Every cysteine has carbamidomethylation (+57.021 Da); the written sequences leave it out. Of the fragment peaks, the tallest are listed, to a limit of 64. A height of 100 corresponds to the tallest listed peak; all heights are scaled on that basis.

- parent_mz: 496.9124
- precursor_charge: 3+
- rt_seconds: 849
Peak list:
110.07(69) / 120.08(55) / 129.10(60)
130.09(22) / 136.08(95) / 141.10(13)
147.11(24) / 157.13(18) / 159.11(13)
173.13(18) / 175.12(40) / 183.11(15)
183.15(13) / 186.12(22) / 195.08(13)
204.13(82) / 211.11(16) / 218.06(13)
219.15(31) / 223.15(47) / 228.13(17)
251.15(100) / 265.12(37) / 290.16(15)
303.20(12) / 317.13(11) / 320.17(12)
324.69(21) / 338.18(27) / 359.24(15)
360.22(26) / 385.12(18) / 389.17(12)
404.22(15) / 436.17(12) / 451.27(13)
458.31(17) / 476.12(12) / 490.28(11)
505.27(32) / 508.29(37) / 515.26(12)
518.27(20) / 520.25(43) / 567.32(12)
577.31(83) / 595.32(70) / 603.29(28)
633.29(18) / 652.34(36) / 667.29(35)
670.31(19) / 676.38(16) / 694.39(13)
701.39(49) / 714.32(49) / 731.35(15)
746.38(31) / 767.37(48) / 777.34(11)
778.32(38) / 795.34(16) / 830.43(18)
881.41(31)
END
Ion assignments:
mz,ion
110.07,imm H
129.10,y1-H2O
130.09,y1-NH3
147.11,y1
186.12,y2-H2O
204.13,y2
218.06,int(CG)
223.15,a2
228.13,int(VQ)
251.15,b2
303.20,y3
317.13,int(CGV)
320.17,b3-H2O
338.18,b3
360.22,y4
451.27,b4
490.28,b5-H2O
508.29,b5
520.25,y5
567.32,a6
577.31,b6-H2O
595.32,b6
603.29,y6-CH4SO
667.29,y6
676.38,b7-H2O
694.39,b7
731.35,y7-CH4SO
778.32,y7-NH3
795.34,y7
Plausible peptides:
#1 HLSLGSVQM(ox)CGVGK (confidence 99%)
Formula: C61H105N19O20S2; Calculated mass: 1487.7225 Da; Mass error: -4.8 ppm; Intensity explained: 52%; Protein match: Glycogen debranching enzyme (Agl, F8VPN4); Position in protein: 1039-1052; Species: Mus musculus; Observed mass: 1487.715 Da; Residues whose order the peaks leave open: H1-L2

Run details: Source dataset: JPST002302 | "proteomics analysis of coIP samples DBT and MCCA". In terms of species, the sample is from Mus musculus. Sample details: genotype: wild type; treatment: anti-MCCA antibody pull-down. Digestion was done with trypsin. The instrument in this experiment was Q Exactive; ions were fragmented by HCD.